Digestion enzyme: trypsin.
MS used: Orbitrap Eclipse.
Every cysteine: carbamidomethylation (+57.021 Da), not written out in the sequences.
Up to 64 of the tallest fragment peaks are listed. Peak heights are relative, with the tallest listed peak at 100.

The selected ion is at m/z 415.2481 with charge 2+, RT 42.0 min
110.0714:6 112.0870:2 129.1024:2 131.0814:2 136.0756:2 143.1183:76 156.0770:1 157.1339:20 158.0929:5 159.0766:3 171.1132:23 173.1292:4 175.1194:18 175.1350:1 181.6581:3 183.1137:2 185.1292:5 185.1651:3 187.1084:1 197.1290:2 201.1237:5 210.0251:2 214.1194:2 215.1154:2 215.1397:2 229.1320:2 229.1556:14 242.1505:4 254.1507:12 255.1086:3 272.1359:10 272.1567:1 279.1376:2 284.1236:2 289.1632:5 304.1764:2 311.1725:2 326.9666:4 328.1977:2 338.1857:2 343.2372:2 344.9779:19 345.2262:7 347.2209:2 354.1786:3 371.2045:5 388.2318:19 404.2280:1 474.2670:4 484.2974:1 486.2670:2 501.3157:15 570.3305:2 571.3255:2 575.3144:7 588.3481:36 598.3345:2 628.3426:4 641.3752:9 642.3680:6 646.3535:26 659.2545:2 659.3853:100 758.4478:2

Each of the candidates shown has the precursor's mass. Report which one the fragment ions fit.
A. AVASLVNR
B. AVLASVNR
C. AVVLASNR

Which one? A, AVASLVNR.

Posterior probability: 0.99
Annotation: y1 = 175.1194; y2 = 289.1632; y3 = 388.2318; y4 = 501.3157; y5 = 588.3481; y6 = 659.3853; y7 = 758.4478; b2 = 171.1132; b3 = 242.1505; y1-NH3 = 158.0929; y2-NH3 = 272.1359; y3-NH3 = 371.2045; y5-NH3 = 571.3255; y6-H2O = 641.3752; b4-H2O = 311.1725; a2 = 143.1183; internal-AS-CO = 131.0814; internal-AS = 159.0766; internal-SL-CO = 173.1292; internal-SL-H2O = 183.1137; internal-SL = 201.1237; internal-VN = 214.1194; imm(R-NH3) = 112.0870